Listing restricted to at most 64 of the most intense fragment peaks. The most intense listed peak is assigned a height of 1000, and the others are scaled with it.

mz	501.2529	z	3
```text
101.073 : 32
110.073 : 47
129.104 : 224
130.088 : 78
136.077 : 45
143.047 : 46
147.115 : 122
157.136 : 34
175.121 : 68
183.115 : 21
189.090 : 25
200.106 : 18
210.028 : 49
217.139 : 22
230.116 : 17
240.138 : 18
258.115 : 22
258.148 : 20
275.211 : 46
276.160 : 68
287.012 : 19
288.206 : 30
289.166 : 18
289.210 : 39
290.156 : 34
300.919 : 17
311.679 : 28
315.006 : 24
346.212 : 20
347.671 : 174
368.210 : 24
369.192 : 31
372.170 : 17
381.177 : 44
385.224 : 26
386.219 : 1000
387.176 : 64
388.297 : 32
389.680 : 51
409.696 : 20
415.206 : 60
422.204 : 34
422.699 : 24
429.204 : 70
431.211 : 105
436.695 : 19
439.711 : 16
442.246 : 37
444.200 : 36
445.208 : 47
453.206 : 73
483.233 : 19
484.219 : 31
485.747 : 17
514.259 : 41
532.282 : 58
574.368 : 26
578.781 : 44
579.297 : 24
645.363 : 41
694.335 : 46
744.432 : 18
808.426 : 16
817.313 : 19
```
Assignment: RLDGHDYIGEAQK
ID confidence: 0.90
Modified residues: none; Calculated mass: 1500.7321 Da; Explained intensity: 33%; Backbone bonds with an ion: 9 of 12; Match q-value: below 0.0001; Protein: Ribonuclease Z (rnz, A0A9Q3SW69); Location: 192-204; Residues the ladder does not order: R1-D3, A11-Q12
Fragment annotation:
m/z 147.115: y1
m/z 346.212: y3
m/z 532.282: y5
m/z 645.363: y6
m/z 808.426: y7
m/z 385.224: b3
m/z 442.246: b4
m/z 290.156: b5(2+)
m/z 694.335: b6
m/z 347.671: b6(2+)
m/z 429.204: b7(2+)
m/z 485.747: b8(2+)
m/z 514.259: b9(2+)
m/z 578.781: b10(2+)
m/z 129.104: y1-H2O
m/z 130.088: y1-NH3
m/z 258.148: y2-NH3
m/z 101.073: immonium Q
m/z 110.073: immonium H
m/z 136.077: immonium Y

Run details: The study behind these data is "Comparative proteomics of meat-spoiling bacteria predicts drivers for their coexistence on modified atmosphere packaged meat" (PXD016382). Conditions of this sample: material: bacterial cells; medium: meat simulation medium; time: exponential growth phase. Peptides were generated by digestion with trypsin. MS2 spectra: HCD, acquired on Q Exactive HF-X.